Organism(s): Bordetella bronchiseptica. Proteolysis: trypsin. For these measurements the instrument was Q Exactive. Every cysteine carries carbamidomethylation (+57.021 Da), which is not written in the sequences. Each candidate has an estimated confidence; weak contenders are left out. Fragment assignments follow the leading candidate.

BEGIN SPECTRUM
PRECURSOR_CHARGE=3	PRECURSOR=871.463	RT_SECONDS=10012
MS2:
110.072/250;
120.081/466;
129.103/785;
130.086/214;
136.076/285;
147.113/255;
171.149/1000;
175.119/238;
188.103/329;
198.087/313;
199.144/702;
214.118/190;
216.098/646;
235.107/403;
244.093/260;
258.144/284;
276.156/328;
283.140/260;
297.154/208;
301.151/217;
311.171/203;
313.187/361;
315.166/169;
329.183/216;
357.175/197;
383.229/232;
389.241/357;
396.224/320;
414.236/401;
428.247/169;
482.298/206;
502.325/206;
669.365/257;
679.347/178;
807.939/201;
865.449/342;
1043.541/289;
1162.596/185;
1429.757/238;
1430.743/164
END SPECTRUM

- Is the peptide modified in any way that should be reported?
  No, none.

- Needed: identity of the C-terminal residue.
  K, lysine.

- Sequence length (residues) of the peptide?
  Residues: 25.

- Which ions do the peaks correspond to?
  * 147.113 = y_1
* 276.156 = y_2
* 389.241 = y_3
* 502.325 = y_4
* 1162.596 = y_10
* 1429.757 = y_13
* 807.939 = y_15^2+
* 865.449 = y_16^2+
* 1043.541 = y_20^2+
* 199.144 = b_2
* 313.187 = b_3
* 414.236 = b_4
* 129.103 = y_1-H2O
* 130.086 = y_1-NH3
* 258.144 = y_2-H2O
* 396.224 = b_4-H2O
* 171.149 = a_2
* 188.103 = NT-CO internal
* 198.087 = NT-H2O internal
* 214.118 = VN internal
* 216.098 = NT internal
* 244.093 = GDA internal
* 297.154 = VNT-H2O internal
* 301.151 = DGK internal
* 311.171 = NTL-H2O internal
* 315.166 = VNT internal
* 329.183 = NTL internal
* 357.175 = LGDA internal

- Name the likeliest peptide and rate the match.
  VVNTLGDAIDGKGPINTTQTDIIEK 0.99

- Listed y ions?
  y1, y2, y3, y4, y10, y13, y15, y16 and y20.